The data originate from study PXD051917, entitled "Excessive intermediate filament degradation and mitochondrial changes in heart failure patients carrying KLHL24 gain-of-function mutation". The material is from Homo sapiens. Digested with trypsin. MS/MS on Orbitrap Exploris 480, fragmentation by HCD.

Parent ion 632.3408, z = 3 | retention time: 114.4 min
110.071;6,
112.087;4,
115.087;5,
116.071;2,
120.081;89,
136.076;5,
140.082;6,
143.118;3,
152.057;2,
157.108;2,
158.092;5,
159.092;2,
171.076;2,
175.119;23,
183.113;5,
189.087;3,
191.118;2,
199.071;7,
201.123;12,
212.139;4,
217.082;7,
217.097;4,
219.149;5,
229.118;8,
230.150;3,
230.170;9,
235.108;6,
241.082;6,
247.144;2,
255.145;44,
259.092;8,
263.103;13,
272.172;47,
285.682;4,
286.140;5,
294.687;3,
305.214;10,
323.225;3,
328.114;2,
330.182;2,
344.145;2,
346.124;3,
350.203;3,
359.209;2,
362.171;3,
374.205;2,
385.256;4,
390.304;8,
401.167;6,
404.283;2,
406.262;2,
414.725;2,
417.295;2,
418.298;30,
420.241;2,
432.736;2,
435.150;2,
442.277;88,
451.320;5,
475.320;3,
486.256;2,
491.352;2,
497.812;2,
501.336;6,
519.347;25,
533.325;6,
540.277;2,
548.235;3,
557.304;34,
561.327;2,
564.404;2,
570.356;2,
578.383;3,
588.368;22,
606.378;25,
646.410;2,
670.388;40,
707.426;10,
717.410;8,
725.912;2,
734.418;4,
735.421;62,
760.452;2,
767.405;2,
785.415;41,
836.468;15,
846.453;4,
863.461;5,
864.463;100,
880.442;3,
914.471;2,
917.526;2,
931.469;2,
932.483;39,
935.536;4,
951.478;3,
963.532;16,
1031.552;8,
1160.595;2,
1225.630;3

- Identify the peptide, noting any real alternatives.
  (tmtpro)-LTSEEVFDLDGIPR, 99%

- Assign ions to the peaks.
  175.12 (y1) | 272.17 (y2) | 385.26 (y3) | 442.28 (y4) | 557.30 (y5) | 670.39 (y6) | 785.42 (y7) | 932.48 (y8) | 1031.55 (y9) | 1160.60 (y10) | 418.30 (b1) | 519.35 (b2) | 606.38 (b3) | 735.42 (b4) | 864.46 (b5) | 963.53 (b6) | 1225.63 (b8) | 157.11 (y1-18) | 158.09 (y1-17) | 255.15 (y2-17) | 540.28 (y5-17) | 767.41 (y7-18) | 914.47 (y8-18) | 501.34 (b2-18) | 588.37 (b3-18) | 717.41 (b4-18) | 846.45 (b5-18) | 390.30 (a1) | 491.35 (a2) | 578.38 (a3) | 707.43 (a4) | 836.47 (a5) | 935.54 (a6) | 171.08 (int(TS-18)) | 189.09 (int(TS)) | 199.07 (int(SE-18)) | 201.12 (int(EV-28)) | 217.08 (int(SE)) | 219.15 (int(VF-28)) | 229.12 (int(EV)) | 235.11 (int(FD-28)) | 241.08 (int(EE-18)) | 247.14 (int(VF)) | 259.09 (int(EE)) | 263.10 (int(FD)) | 286.14 (int(LDG)) | 328.11 (int(SEE-18)) | 344.15 (int(DLD)) | 346.12 (int(SEE)) | 362.17 (int(VFD)) | 401.17 (int(DLDG)) | 112.09 (R-17 immonium) | 120.08 (F immonium) | 305.21 (intact tag)

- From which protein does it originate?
  Serine/threonine-protein phosphatase 2B catalytic subunit beta isoform (PPP3CB, P16298), residues 38 to 51.

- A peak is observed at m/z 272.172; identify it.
  That's y2 at m/z 272.172, in other words the last 2 residues (PR), charge 1+.

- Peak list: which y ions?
  y1, y2, y3, y4, y5, y6, y7, y8, y9 and y10.